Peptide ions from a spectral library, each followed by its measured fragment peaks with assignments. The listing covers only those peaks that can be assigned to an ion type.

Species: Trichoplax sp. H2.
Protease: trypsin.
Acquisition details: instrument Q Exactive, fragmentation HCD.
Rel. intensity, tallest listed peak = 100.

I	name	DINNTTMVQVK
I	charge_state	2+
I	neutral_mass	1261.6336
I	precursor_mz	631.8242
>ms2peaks
88.039(6) "a1"
129.102(37) "y1-H2O"
130.086(11) "y1-NH3"
147.112(22) "y1"
200.138(7) "int IN-CO"
201.123(100) "a2"
228.133(10) "int IN"
229.092(7) "int NN"
229.117(18) "b2"
246.180(7) "y2"
327.202(9) "int VQV"
343.160(8) "b3"
374.238(5) "y3"
705.391(9) "y6"
806.445(11) "y7"
Match probability: 0.99

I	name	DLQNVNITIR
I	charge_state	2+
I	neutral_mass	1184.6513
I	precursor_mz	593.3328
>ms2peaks
84.045(30) "imm(Q-NH3)"
86.097(91) "imm(L/I)"
88.040(6) "a1"
101.071(49) "imm(Q)"
175.119(24) "y1"
201.123(100) "a2"
229.118(18) "b2"
288.200(6) "y2"
357.176(6) "b3"
389.250(34) "y3"
470.270(13) "y8-H2O^2+"
502.331(5) "y4"
616.378(46) "y5"
715.437(17) "y6"
829.485(40) "y7"
940.521(6) "y8-NH3"
957.531(6) "y8"
Match probability: 0.99